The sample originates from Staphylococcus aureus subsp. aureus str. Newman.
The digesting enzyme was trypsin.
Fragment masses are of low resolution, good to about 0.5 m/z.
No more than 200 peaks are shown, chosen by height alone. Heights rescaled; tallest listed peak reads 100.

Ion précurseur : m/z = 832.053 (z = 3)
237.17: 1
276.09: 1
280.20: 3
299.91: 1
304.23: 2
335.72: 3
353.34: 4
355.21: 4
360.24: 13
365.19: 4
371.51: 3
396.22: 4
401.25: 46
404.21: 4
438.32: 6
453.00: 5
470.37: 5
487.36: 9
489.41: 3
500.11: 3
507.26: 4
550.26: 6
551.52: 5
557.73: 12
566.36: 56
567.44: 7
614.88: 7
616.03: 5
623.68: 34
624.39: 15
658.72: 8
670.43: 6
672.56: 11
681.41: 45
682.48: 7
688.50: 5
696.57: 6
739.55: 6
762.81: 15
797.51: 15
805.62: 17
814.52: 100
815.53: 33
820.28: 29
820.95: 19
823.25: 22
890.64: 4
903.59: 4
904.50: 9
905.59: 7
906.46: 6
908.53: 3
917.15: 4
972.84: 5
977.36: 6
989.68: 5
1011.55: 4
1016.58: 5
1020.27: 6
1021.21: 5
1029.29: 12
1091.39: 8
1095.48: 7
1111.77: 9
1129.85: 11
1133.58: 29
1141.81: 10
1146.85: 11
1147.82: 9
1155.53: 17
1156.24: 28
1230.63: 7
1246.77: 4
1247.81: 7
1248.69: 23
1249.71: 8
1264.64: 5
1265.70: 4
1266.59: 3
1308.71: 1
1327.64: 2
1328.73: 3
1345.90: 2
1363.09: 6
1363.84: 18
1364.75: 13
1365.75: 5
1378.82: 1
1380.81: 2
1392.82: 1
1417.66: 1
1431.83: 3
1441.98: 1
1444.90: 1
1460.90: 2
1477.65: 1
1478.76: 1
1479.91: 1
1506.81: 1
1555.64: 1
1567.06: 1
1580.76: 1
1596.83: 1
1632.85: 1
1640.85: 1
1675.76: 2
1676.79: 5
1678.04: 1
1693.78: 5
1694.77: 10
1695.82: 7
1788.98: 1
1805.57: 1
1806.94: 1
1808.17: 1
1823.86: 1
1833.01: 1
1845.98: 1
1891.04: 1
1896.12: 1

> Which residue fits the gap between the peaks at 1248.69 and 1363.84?
Gap 115.15: aspartate (D), residue mass 115.03.

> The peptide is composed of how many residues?
It contains 21 residues.

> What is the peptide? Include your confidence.
  AR[Label:13C(6)15N(4)]AESHLENDDDNTDIHR[Label:13C(6)15N(4)]AER[Label:13C(6)15N(4)] (99%)

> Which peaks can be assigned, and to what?
y6^2 = 401.25 | b4 = 438.32 | b8^2 = 453.00 | b5-H2O = 507.26 | y4 = 551.52 | y9^2 = 566.36 | y10^2 = 623.68 | y5-H2O = 670.43 | y11-H2O^2 = 672.56 | y11^2 = 681.41 | y5 = 688.50 | b8 = 904.50 | y15^2 = 917.15 | b17^2 = 972.84 | y17^2 = 1029.29 | b19^2 = 1091.39 | b10 = 1133.58 | b20-H2O^2 = 1146.85 | b20^2 = 1155.53 | b11-H2O = 1230.63 | y10 = 1246.77 | b11 = 1248.69 | b11 isotope = 1249.71 | b12 = 1363.84 | b12 isotope = 1364.75 | b15-NH3 = 1676.79 | b15 = 1693.78